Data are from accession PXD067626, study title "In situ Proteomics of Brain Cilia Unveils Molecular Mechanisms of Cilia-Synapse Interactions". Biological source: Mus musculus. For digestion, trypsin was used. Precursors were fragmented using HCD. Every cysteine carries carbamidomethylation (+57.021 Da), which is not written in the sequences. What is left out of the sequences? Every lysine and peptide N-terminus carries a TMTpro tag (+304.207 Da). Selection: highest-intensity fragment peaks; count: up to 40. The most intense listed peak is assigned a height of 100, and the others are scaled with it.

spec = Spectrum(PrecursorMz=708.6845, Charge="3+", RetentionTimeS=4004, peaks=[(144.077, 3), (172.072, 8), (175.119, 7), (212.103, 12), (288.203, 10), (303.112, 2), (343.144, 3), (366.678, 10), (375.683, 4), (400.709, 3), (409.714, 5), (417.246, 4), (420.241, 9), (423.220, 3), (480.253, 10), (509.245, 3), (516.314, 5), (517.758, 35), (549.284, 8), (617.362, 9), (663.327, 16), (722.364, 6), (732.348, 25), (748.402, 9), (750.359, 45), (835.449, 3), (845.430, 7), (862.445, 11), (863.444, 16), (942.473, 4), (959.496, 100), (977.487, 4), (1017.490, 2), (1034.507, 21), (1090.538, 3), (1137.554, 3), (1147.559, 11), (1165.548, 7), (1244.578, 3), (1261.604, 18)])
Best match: DENSINGMPNMTVELR, secure
Mods: only the fixed ones
Formula: C81[13C]7H147N23[15N]2O31S2
Theoretical neutral mass: 2123.0312 Da
Matched intensity: 86%
Cleavages seen: 15 of 15
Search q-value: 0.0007
Protein match: Glycogen debranching enzyme (Agl, F8VPN4)
Neutral mass: 2123.032 Da
Residues whose order the peaks leave open: none
Fragment assignments:
175.12  y(1)
288.20  y(2)
417.25  y(3)
516.31  y(4)
617.36  y(5)
748.40  y(6)
862.45  y(7)
959.50  y(8)
480.25  y(8)^2
1090.54  y(9)
1147.56  y(10)
1261.60  y(11)
420.24  b(1)
549.28  b(2)
663.33  b(3)
750.36  b(4)
863.44  b(5)
977.49  b(6)
1034.51  b(7)
1165.55  b(8)
942.47  y(8)-NH3
722.36  y(13)-H2O^2
732.35  b(4)-H2O
845.43  b(5)-H2O
1017.49  b(7)-NH3
835.45  a(5)
1137.55  a(8)
144.08  internal NG-CO
172.07  internal NG
212.10  internal PN
303.11  internal NGM
343.14  internal MPN